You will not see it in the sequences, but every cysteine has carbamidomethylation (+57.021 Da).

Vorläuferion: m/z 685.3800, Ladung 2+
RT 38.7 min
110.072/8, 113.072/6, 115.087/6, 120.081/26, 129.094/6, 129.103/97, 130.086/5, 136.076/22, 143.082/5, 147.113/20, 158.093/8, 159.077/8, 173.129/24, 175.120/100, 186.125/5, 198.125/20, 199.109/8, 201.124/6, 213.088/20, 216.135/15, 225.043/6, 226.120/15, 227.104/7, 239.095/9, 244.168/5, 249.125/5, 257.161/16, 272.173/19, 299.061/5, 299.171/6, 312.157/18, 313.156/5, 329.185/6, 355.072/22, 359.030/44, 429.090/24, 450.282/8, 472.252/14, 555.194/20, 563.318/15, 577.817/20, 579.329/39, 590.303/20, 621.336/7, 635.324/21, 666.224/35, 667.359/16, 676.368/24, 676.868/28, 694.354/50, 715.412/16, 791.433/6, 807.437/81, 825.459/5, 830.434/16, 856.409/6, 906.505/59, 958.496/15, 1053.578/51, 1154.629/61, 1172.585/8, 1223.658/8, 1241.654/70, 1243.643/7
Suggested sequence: KSTFVLDEFKR
Chance of being right: 0.99
Also possible: n/a
Modifications: none
Elemental formula: C63H100N16O18
Calculated monoisotopic mass: 1368.7402 Da
Intensity explained: 53%
Bond coverage: 9 of 10
Protein match: Elongation factor 1-gamma (EEF1G, P26641)
Taxon: Homo sapiens
Order not shown by the fragments: F9-K10
Annotated peaks: immonium F at 120.081; y1-NH3 at 158.093; y1 at 175.120; b2-H2O at 198.125; b2-NH3 at 199.109; b2 at 216.135; internal TF at 249.125; b3-H2O at 299.171; y3 at 450.282; b5 at 563.318; y9^2+ at 577.817; y4 at 579.329; y10^2+ at 621.336; parent-H2O^2+ at 676.368; parent-NH3^2+ at 676.868; y5 at 694.354; b7 at 791.433; y6 at 807.437; y7 at 906.505; y8 at 1053.578; y9 at 1154.629; y10-H2O at 1223.658; y10 at 1241.654

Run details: The origin of the sample is Homo sapiens. MS2 fragmentation method: HCD.